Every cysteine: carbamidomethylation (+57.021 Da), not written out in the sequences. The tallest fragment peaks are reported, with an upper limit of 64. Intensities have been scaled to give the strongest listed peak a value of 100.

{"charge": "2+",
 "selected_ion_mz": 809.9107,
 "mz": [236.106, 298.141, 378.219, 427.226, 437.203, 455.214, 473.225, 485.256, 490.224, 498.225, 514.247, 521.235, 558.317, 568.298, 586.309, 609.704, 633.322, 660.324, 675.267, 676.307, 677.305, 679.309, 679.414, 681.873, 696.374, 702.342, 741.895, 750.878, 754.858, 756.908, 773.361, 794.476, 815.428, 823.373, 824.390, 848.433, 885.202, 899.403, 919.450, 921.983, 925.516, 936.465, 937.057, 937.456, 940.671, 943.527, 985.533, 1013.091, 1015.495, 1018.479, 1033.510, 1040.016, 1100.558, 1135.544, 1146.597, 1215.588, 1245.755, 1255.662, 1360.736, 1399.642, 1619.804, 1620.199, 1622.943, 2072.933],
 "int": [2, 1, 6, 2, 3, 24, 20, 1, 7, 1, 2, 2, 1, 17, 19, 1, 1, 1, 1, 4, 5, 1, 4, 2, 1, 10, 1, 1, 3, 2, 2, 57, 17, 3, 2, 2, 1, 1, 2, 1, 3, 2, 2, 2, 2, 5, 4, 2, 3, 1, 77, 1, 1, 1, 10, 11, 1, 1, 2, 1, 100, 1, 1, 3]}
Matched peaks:
ion	m/z
y4	490.224
y5 +W	676.307
y6 +F	823.373
y7 +L	936.465
y8 +P	1033.510
y9 +L	1146.597
y10 +K(hib)	1360.736
b3 +EEK(hib)	473.225
b4 +L	586.309
b7 +PLF	943.527
y8-H2O	1015.495
b3-H2O	455.214
b4-H2O	568.298
b7-H2O	925.516
a4	558.317
int. PLFWND	773.361
Best hit: EEK(hib)LPLFWNDNK, 90%
Modified residues: hydroxyisobutyrylation on K3 | Cleavages seen: 7 of 11 | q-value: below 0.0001 | Protein match: Carboxypeptidase M (Cpm, Q80V42) | Protein positions: 290-301 | Organism: Mus musculus | Order taken from the database: N9-K12

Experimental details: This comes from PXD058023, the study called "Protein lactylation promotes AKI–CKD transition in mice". Sample from Mus musculus. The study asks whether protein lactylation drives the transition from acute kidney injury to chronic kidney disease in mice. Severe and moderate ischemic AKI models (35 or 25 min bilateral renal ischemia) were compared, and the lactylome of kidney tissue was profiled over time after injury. Sample conditions: material: kidney. Digested with trypsin. Spectrometer: timsTOF Pro. Processing: isotope clusters collapsed and converted to charge 1; other peaks left as measured.